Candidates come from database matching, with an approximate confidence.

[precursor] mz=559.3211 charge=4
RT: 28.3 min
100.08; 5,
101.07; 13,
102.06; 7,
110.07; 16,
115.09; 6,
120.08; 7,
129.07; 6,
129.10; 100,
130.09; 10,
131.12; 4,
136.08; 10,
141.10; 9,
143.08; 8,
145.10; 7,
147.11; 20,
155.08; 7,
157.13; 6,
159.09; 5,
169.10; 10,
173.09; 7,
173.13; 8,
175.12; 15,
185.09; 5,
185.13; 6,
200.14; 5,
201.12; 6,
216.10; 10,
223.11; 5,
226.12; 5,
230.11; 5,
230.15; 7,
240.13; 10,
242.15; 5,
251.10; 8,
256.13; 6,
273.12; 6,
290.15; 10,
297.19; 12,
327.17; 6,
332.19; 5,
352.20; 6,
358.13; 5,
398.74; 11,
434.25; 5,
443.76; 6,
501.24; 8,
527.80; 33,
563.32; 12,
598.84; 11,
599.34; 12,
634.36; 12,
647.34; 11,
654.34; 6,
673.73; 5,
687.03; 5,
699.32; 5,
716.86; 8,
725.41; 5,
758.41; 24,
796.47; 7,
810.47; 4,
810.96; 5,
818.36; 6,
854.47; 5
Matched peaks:
ion	m/z
y(1)-H2O	129.10
y(1)-NH3	130.09
y(1)	147.11
b(2)	216.10
PAA internal	240.13
b(3)	273.12
KPA internal	297.19
y(12)+++	352.20
y(10)++	443.76
y(12)++	527.80
y(13)++	563.32
y(14)++	598.84
y(14)++ iso1	599.34
y(15)++	634.36
y(23)+++	673.73
y(9)	758.41
y(19)++	810.47
y(19)++ iso1	810.96
b(9)	854.47
Top hit: TNGLTKPAALAAAPAKPGGAGGSKK
Chance of being right: 90%
Other possibilities: none
Elemental formula: C97H168N30O30
Mass error: +0.5 ppm
Share of listed intensity explained: 48%
From protein: Cullin-4A (CUL4A, Q13619)
Position in protein: 18-42
Organism: Homo sapiens

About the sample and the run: Sample: Homo sapiens. The proteins underwent trypsin digestion. The peptide ions were fragmented by HCD.